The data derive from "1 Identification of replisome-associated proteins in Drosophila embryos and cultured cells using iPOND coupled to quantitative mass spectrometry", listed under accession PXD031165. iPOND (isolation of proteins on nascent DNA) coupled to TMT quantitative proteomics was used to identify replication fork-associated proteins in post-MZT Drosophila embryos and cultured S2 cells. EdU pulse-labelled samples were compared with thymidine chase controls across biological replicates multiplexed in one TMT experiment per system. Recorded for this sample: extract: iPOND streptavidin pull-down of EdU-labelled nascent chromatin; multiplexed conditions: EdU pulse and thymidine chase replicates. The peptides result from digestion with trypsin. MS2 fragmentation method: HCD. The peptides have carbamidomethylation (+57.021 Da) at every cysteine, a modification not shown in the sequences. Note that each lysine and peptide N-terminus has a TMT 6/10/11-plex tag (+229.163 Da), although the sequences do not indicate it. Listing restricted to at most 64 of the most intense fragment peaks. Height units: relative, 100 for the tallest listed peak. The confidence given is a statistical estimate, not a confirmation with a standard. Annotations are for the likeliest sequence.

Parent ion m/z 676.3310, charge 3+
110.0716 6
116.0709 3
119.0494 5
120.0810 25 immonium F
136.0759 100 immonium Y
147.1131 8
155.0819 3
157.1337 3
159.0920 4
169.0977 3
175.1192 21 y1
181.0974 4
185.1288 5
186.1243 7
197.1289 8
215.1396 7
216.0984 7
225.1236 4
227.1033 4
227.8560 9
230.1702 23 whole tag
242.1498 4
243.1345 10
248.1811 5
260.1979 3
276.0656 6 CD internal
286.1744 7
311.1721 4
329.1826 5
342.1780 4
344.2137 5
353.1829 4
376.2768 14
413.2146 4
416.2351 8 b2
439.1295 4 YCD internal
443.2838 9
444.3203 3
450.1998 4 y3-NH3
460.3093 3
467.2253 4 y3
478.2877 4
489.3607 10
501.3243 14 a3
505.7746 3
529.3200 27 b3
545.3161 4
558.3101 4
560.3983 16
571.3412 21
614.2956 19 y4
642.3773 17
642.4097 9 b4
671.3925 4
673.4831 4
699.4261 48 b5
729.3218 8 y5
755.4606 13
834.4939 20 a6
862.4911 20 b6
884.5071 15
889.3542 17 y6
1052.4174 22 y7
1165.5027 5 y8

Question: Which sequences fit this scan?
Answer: EGLLGYIYCDFYER
Est. probability: 99%
Also possible: none close

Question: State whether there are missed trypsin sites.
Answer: No missed sites.

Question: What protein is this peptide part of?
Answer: SD07787p (Mipep, Q8T8Q1), residues 409 to 422.

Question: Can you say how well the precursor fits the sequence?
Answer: Calculation gives m/z 676.3309, hence an error of +0.1 ppm.

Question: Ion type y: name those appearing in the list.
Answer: y1, y3, y4, y5, y6, y7 and y8.